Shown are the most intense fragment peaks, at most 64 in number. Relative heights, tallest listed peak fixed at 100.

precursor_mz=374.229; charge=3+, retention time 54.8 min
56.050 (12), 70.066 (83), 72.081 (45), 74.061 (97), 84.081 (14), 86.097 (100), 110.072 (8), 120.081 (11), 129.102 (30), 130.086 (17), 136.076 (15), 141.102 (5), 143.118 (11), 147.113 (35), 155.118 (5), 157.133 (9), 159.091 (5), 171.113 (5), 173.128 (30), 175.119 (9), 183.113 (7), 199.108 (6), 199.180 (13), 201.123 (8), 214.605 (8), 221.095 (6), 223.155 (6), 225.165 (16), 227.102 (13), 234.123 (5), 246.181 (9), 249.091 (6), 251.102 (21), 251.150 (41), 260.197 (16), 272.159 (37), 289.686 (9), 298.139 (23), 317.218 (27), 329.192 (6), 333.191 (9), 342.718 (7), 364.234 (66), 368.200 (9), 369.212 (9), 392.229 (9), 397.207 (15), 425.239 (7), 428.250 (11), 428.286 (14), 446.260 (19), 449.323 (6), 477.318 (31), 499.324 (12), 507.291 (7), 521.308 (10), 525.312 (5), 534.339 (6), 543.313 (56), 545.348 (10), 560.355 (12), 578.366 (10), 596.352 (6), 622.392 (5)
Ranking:
- LHLITPEAVK, probability 99%
Modified residues: none
Molecular formula: C52H89N13O14
Intensity explained: 72%
Bonds covered: 8 of 9
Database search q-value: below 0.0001
Protein: Cyclase (CNAG_00011, J9VHQ6)
Peak identities:
56.050 12 unassigned
70.066 83 Imm-P
72.081 45 Imm-V
74.061 97 y1 2+
84.081 14 Imm-K-NH3
86.097 100 Imm-L/I
110.072 8 Imm-H
120.081 11 unassigned
129.102 30 y1-H2O
130.086 17 y1-NH3
136.076 15 unassigned
141.102 5 unassigned
143.118 11 int. AV-CO
147.113 35 y1
155.118 5 unassigned
157.133 9 unassigned
159.091 5 unassigned
171.113 5 int. AV
173.128 30 unassigned
175.119 9 unassigned
183.113 7 unassigned
199.108 6 int. TP
199.180 13 unassigned
201.123 8 unassigned
214.605 8 unassigned
221.095 6 unassigned
223.155 6 a2
225.165 16 unassigned
227.102 13 int. PE
234.123 5 unassigned
246.181 9 y2
249.091 6 unassigned
251.102 21 unassigned
251.150 41 b2
260.197 16 unassigned
272.159 37 y5 2+
289.686 9 b5 2+
298.139 23 int. PEA
317.218 27 y3
329.192 6 unassigned
333.191 9 unassigned
342.718 7 unassigned
364.234 66 b3
368.200 9 unassigned
369.212 9 unassigned
392.229 9 unassigned
397.207 15 int. PEAV
425.239 7 unassigned
428.250 11 y4-H2O
428.286 14 unassigned
446.260 19 y4
449.323 6 a4
477.318 31 b4
499.324 12 unassigned
507.291 7 unassigned
521.308 10 unassigned
525.312 5 unassigned
534.339 6 unassigned
543.313 56 y5
545.348 10 unassigned
560.355 12 b5-H2O
578.366 10 b5
596.352 6 unassigned
622.392 5 unassigned

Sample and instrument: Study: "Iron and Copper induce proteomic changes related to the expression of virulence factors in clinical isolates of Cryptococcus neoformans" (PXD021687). Source species: Cryptococcus neoformans VNI. The protein sample was treated with trypsin for digestion. Mass spectrometer used: Q Exactive HF.